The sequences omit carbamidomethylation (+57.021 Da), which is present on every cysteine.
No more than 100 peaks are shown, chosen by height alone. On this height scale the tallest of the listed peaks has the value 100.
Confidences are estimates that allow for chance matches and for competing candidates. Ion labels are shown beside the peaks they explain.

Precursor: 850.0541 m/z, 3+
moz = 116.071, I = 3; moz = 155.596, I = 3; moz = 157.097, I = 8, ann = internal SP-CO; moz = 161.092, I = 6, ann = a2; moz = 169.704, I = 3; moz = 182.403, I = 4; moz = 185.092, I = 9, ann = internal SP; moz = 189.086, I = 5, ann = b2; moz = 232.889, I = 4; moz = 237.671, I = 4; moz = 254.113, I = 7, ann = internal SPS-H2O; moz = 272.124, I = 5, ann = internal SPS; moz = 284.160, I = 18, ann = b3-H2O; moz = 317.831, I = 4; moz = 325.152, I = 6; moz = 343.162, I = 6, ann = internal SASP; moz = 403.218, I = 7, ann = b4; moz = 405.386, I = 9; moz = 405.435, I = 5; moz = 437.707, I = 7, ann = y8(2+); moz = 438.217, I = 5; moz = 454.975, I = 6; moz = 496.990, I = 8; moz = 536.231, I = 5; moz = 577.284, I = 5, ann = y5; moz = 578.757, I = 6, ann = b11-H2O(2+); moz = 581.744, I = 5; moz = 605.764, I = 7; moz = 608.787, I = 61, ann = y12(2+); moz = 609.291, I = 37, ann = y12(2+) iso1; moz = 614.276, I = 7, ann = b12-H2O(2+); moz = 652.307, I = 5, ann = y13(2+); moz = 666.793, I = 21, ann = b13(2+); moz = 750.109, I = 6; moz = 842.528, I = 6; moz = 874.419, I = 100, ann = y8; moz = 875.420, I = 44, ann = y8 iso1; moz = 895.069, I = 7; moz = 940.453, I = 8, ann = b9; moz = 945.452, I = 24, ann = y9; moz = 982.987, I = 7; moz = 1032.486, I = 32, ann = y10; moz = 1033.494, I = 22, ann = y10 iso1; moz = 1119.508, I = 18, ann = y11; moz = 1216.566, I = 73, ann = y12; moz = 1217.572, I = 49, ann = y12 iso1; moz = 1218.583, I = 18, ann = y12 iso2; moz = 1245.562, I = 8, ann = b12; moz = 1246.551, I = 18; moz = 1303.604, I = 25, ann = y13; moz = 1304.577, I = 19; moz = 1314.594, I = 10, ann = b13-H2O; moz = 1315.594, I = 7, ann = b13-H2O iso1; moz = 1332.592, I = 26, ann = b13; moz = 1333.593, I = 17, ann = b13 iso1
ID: STITGSHQQM(ox)SASPSSAPAEEATEK
Reliability: 90%
Other contenders: none found
Mass error: +0.4 ppm
Cleavages seen: 10 of 24

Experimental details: Organism(s): Homo sapiens. MS/MS fragmentation: HCD.